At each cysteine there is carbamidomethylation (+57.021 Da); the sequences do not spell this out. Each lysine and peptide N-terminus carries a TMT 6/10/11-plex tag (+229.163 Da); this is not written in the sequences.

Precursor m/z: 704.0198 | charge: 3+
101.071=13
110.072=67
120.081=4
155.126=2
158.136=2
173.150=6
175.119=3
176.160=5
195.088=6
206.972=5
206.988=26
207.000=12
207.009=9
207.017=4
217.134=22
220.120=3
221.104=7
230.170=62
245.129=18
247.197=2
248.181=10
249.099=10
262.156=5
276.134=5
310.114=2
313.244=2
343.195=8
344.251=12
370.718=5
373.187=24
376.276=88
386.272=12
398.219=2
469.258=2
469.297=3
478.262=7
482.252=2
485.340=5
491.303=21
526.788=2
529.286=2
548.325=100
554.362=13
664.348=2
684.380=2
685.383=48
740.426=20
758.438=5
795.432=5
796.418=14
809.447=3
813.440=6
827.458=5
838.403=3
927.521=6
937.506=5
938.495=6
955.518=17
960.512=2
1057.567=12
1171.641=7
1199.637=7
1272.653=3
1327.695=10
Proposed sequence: RVS(+79.97)ADSQPFQHGDK
Probability correct: 0.98
Molecular formula: C82[13C]8H143N24[15N]2O30P
Calculated mass: 2109.0410 Da
Error: -1.6 ppm
Intensity explained: 79%
Backbone bonds with an ion: 10 of 13
Source protein: E3 ubiquitin-protein ligase MIB2 (MIB2, Q96AX9)
Precursor neutral mass: 2109.038 Da
Order not fixed by the main ion series: S3-D5, S6-Q7
Annotation:
mz,ion
101.071,imm Q
110.072,imm H
120.081,imm F
195.088,int. HG
217.134,int. PF-CO
230.170,tag ion
245.129,int. PF
276.134,int. FQ
310.114,int. HGD
343.195,y_4++
370.718,b_5-H3PO4++
373.187,int. QPF
376.276,y_1
386.272,b_1
398.219,y_5-H2O++
478.262,b_7-H3PO4++
485.340,b_2
491.303,y_2
526.788,b_8-H3PO4++
529.286,y_7++
548.325,y_3
554.362,b_3-H3PO4
664.348,b_10-H3PO4++
685.383,y_4
740.426,b_5-H3PO4
795.432,y_5-H2O
796.418,y_5-NH3
813.440,y_5
827.458,b_6-H3PO4
838.403,b_5
955.518,b_7-H3PO4
960.512,y_6
1057.567,y_7
1199.637,b_9-H3PO4
1272.653,y_9
1327.695,b_10-H3PO4

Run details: In terms of species, the sample is from Homo sapiens. Sample details: strain: MCF-7; material: cells; mixed conditions: estrogen; estrogen plus rapamycin. Which instrument? Q Exactive.